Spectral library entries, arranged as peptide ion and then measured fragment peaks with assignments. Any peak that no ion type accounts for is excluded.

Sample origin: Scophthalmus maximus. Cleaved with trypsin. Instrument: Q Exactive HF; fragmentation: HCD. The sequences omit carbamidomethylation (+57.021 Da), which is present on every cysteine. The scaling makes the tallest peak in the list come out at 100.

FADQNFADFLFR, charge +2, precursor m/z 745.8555
120.081=100% immonium F
175.119=22% y1
191.118=45% a2
219.113=42% b2
244.093=15% internal DQ
322.188=17% y2
334.138=20% b3
435.271=13% y3
559.211=11% b5-NH3
582.341=30% y4
697.369=35% y5
768.404=80% y6
915.473=59% y7
1029.516=65% y8
1140.541=13% y9-NH3
1157.577=18% y9
1272.599=38% y10
Estimated confidence: very strong, 99%

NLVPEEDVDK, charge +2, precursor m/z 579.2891
129.102=6% y1-H2O
147.113=4% y1
200.139=48% a2
227.103=3% internal PE
228.134=47% b2
262.140=3% y2
309.192=3% b3-H2O
310.175=5% b3-NH3
327.203=30% b3
361.208=3% y3
416.190=12% y7^2+
471.172=9% internal PEED
476.237=4% y4
605.278=6% y5
685.266=10% internal PEEDVD
734.325=3% y6
813.360=4% y7-H2O
831.373=100% y7
930.442=21% y8
Estimated confidence: very strong, 99%

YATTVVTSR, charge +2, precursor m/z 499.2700
136.076=92% immonium Y
173.093=4% internal AT
173.129=4% internal TV-CO
175.119=7% y1
185.092=9% internal TT-H2O
201.124=4% internal TV
203.103=8% internal TT
207.113=68% a2
235.108=48% b2
262.152=4% y2
318.142=5% b3-H2O
336.155=9% b3
363.199=18% y3
373.215=9% y7-H2O^2+
408.732=16% y8-H2O^2+
419.193=7% b4-H2O
462.267=55% y4
490.263=13% p-H2O^2+
518.262=4% b5-H2O
561.336=45% y5
662.383=50% y6
745.422=4% y7-H2O
763.431=100% y7
816.454=7% y8-H2O
834.468=31% y8
Estimated confidence: very strong, 99%

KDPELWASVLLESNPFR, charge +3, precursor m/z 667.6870
120.081=71% immonium F
159.092=25% immonium W
175.119=24% y1
217.135=14% internal PF-CO
243.134=12% internal EL
245.129=15% internal PF
419.239=30% y3
455.227=19% b8-H2O^2+
504.763=13% b9-H2O^2+
533.284=19% y4
583.310=14% b5
620.314=55% y5
731.353=14% y6-H2O
749.357=100% y6
769.393=16% b6
862.440=79% y7
909.445=38% b8-H2O
927.462=26% b8
975.518=46% y8
1008.511=15% b9-H2O
1026.525=49% b9
1139.619=31% b10
Estimated confidence: very strong, 99%

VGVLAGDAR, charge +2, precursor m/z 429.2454
129.102=36% a2
157.097=26% b2
159.076=11% internal DA-CO
175.119=21% y1
185.164=24% internal VL-CO
187.072=14% internal DA
213.160=15% internal VL
246.156=73% y2
256.165=36% b3
270.181=9% internal GVL
301.666=6% y6^2+
341.217=7% internal GVLA
418.204=33% y4
489.241=100% y5
602.325=91% y6
701.392=18% y7
758.415=66% y8
Estimated confidence: very strong, 99%

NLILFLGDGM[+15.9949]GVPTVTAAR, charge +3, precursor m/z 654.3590
120.081=26% immonium F
175.119=8% y1
183.113=4% internal TV-H2O
199.109=4% internal PT
199.181=13% internal LI-CO
200.140=17% a2
201.123=5% internal TV
227.176=10% internal LI
228.135=21% b2
313.224=5% a3
341.220=19% b3
358.210=14% y7^2+
418.240=6% y4
454.301=4% b4
517.308=7% y5
601.374=4% b5
618.364=6% y6
672.342=4% y14-NH3^2+
715.409=100% y7
871.507=6% y9
Estimated confidence: very strong, 99%